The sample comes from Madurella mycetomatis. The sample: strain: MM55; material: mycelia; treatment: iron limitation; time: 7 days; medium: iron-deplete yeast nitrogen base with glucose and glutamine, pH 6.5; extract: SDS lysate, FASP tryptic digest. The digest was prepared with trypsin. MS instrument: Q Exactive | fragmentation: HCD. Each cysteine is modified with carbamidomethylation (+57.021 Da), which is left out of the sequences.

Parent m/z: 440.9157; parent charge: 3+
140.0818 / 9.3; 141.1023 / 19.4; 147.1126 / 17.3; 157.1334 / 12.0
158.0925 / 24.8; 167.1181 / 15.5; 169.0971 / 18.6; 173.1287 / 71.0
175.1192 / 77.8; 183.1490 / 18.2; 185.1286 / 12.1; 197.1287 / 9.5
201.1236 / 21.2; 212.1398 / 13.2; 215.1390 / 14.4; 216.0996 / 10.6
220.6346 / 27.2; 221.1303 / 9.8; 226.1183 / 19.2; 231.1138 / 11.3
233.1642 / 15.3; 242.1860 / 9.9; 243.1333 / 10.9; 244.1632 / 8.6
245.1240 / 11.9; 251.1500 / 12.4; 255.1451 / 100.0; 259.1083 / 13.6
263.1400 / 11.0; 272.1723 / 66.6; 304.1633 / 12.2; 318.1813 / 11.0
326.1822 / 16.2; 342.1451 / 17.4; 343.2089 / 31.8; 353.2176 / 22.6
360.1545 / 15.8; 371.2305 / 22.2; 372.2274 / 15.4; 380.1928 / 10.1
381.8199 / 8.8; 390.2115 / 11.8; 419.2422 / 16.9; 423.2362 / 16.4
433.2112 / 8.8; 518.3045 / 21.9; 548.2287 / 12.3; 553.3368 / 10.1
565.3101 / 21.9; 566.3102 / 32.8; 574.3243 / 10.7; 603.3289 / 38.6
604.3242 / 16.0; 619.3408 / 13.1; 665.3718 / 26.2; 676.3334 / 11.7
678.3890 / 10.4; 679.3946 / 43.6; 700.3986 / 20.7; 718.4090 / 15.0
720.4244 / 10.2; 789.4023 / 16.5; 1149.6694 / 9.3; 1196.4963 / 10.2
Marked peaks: internal-PA-CO (141.1023) | y1-NH3 (158.0925) | internal-PA (169.0971) | internal-TV-CO (173.1287) | y1 (175.1192) | internal-TV (201.1236) | internal-LE-CO (215.1390) | y4^2+ (220.6346) | b2 (242.1860) | internal-LE (243.1333) | y2-NH3 (255.1451) | internal-VY (263.1400) | y2 (272.1723) | y3-NH3 (326.1822) | y3 (343.2089) | b3-H2O (353.2176) | b3 (371.2305) | y4-NH3 (423.2362) | b4 (518.3045) | b10-NH3^2+ (565.3101) | y5 (603.3289) | b5 (619.3408) | b6-H2O (700.3986) | b6 (718.4090)
Peptide call: KLEFTVYPAPR
Assignment confidence: 99%
Modifications: none
Elemental formula: C63H97N15O16
Error: +1.1 ppm
Intensity explained: 56%
Backbone bonds with an ion: 9 of 10
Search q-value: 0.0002
Protein: Tubulin alpha chain (MMYC01_205022, A0A175W120)
Protein's organism: Madurella mycetomatis
Peptide ends: one end was not made by the enzyme